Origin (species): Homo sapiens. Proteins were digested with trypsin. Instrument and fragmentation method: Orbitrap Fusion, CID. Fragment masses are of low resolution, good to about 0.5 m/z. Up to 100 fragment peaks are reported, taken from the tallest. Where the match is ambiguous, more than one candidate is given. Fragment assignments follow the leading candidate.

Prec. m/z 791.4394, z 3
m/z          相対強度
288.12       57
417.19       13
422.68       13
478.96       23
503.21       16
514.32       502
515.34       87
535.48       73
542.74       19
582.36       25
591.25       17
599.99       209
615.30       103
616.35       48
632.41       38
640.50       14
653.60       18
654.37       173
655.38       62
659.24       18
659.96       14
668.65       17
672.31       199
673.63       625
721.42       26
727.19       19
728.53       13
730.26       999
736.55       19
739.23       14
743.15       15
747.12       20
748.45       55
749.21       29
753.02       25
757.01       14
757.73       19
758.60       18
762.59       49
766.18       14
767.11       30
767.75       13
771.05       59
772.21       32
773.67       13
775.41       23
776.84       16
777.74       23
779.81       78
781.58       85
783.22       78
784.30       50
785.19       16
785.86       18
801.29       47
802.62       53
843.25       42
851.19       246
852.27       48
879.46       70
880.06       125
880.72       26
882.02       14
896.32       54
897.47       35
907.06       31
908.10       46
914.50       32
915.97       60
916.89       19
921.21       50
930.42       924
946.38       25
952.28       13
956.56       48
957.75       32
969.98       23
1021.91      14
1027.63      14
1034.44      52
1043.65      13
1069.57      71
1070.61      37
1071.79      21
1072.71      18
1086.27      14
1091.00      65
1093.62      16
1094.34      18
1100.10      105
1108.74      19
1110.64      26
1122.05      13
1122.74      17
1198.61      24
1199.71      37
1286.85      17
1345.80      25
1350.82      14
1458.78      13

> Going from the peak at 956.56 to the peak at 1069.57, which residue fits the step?
The interval measures 113.01 and matches leucine or isoleucine (L/I), residue mass 113.08.

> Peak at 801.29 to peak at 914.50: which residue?
That is a gap of 113.21, so it matches leucine or isoleucine (L/I) (residue mass 113.08).

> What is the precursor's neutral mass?
Neutral mass = 3 × (m/z − 1.00728) = 2371.296 Da.

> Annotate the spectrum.
y2 at 288.12; y5 at 615.30; y6 at 672.31; y7 at 801.29; y8 at 914.50; b7 at 956.56; b8 at 1069.57; b9 at 1198.61; b9(2+) at 599.99; b10 at 1345.80; b10(2+) at 673.63; b11 at 1458.78; b11(2+) at 730.26; b13(2+) at 851.19; b14(2+) at 879.46; b15(2+) at 930.42; y6-H2O at 654.37; y4 or y9(2+) at 514.32; y5 isotope at 616.35; b7 isotope at 957.75; b8 isotope at 1070.61

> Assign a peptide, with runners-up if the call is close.
(+229.16)-LNSNNALIEFLLEGTPEIR 99%

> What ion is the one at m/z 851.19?
Ion: b13(2+). m/z: 851.19. Corresponds to the first 13 residues (LNSNNALIEFLLE), charge 2+.

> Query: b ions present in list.
b7, b8, b9, b10, b11, b13, b14 and b15.